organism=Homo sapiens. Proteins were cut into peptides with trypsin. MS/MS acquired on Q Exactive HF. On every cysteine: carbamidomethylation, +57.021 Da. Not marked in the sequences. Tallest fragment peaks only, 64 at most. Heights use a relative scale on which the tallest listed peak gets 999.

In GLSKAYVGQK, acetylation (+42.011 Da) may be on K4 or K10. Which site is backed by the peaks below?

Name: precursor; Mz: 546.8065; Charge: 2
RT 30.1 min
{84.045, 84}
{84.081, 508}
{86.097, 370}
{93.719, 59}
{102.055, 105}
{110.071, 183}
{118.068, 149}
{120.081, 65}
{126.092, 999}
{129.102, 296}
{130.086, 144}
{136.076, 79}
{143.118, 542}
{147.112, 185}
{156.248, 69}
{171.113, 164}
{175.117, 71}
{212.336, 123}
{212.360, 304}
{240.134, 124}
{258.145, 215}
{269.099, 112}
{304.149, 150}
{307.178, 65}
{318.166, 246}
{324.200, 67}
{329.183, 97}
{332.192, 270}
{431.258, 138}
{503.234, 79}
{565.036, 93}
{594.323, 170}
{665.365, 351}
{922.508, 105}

A modification at K4 accounts for y1 at 147.112, y3 at 332.192 and y6 at 665.365, whereas one at K10 does not. The residue carrying it is K4: GLSK(ac)AYVGQK.

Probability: 99%
Matched peaks:
m/z 84.045: imm(Q-17)
m/z 84.081: imm(K-17)
m/z 86.097: imm(L/I)
m/z 126.092: imm(K(ac)-17)
m/z 129.102: y1-18
m/z 130.086: y1-17
m/z 136.076: imm(Y)
m/z 143.118: a2
m/z 147.112: y1
m/z 171.113: b2
m/z 240.134: b3-18
m/z 258.145: b3
m/z 329.183: internal SK(ac)A
m/z 332.192: y3
m/z 431.258: y4
m/z 594.323: y5
m/z 665.365: y6
m/z 922.508: y8